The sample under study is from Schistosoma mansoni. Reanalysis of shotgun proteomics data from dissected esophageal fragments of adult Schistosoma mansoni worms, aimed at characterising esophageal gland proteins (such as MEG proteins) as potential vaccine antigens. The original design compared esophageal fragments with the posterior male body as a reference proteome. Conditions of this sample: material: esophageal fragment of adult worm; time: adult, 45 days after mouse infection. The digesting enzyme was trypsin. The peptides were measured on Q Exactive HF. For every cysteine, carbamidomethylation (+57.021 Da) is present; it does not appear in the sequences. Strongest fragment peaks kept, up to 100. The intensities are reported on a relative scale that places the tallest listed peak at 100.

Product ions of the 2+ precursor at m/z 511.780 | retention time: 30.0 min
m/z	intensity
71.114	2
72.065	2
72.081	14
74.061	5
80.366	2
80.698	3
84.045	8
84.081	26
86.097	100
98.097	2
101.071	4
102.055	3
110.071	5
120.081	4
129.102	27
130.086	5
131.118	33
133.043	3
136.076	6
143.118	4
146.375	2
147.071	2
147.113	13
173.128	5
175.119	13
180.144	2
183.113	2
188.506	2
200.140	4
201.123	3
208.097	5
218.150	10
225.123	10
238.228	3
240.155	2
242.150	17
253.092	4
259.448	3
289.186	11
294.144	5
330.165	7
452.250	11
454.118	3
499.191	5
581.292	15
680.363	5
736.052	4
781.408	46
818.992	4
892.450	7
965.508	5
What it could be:
1) LQTVEYAAK - 0.99
Theoretical neutral mass: 1021.5444 Da; Intensity explained: 72%; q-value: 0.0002; Neutral mass: 1021.545 Da; Residues the ladder does not order: L1-Q2
Ions assigned: y1 at 147.113, y2 at 218.150, y3 at 289.186, y4 at 452.250, y5 at 581.292, y6 at 680.363, y7 at 781.408, b2 at 242.150, y1-H2O at 129.102, y1-NH3 at 130.086, y2-H2O at 200.140, y2-NH3 at 201.123, b2-NH3 at 225.123, int TVE at 330.165, immonium V at 72.081, immonium T at 74.061, immonium E-H2O at 84.045, immonium K-NH3 at 84.081, immonium L/I at 86.097, immonium Q at 101.071, immonium E at 102.055, immonium Y at 136.076